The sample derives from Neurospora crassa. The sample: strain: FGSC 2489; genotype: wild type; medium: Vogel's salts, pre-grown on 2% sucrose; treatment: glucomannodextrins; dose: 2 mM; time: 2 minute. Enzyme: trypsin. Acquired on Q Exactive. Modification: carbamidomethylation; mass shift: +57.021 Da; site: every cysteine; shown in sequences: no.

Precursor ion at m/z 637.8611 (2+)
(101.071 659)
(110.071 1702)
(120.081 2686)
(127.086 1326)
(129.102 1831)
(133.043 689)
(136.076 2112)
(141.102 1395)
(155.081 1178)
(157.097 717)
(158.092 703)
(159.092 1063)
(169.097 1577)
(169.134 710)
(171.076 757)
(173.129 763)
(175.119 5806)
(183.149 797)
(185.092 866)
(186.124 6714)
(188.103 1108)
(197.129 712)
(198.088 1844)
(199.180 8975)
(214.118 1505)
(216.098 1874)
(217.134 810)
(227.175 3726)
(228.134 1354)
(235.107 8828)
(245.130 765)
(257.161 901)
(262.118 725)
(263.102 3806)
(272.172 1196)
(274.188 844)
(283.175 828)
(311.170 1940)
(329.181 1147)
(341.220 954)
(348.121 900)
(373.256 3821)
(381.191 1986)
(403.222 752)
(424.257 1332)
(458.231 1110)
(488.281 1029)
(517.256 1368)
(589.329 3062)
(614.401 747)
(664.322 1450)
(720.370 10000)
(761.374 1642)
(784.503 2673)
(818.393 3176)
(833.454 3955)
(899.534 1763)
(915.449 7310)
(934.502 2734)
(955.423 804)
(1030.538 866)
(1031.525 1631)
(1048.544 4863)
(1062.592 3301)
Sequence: LLNTIMTDVVR
Estimated probability: 99%
PTMs: none; Molecular formula: C55H99N15O17S; Measured neutral mass: 1273.708 Da; Order taken from the database: none
Assigned peaks: 720.370 = y6 | 199.180 = a2 | 175.119 = y1 | 1048.544 = y9 | 833.454 = y7 | 373.256 = y3 | 227.175 = b2 | 589.329 = y5 | 934.502 = y8 | 311.170 = internal LNT-H2O | 1031.525 = y9-NH3 | 424.257 = b4-H2O | 329.181 = internal LNT | 488.281 = y4 | 341.220 = b3 | 257.161 = y2-NH3 | 348.121 = internal MTD | 1030.538 = y9-H2O | 274.188 = y2 | 158.092 = y1-NH3